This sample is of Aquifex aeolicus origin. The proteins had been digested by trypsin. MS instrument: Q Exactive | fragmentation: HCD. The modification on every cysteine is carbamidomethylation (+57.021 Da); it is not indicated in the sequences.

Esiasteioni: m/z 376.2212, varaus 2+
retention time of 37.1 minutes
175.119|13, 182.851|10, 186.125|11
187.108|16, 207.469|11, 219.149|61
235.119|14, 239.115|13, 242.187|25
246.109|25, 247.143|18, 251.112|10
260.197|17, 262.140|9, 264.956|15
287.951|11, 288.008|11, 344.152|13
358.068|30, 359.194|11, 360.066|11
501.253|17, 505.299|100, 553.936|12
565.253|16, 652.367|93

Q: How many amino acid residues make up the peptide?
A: 7 amino acid residues.

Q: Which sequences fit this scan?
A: VFSGTLK
Chance of being right: 0.85

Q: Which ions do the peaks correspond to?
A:
- 219.15: a2
- 242.19: y2-H2O
- 246.11: int(SGT)
- 247.14: b2
- 260.20: y2
- 359.19: int(SGTL)
- 505.30: y5
- 652.37: y6

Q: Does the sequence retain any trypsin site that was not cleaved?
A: Count: 0.

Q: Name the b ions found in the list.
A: b2.

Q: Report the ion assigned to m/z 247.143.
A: The ion at m/z 247.143 is b2, corresponding to the first 2 residues (VF), charge 1+.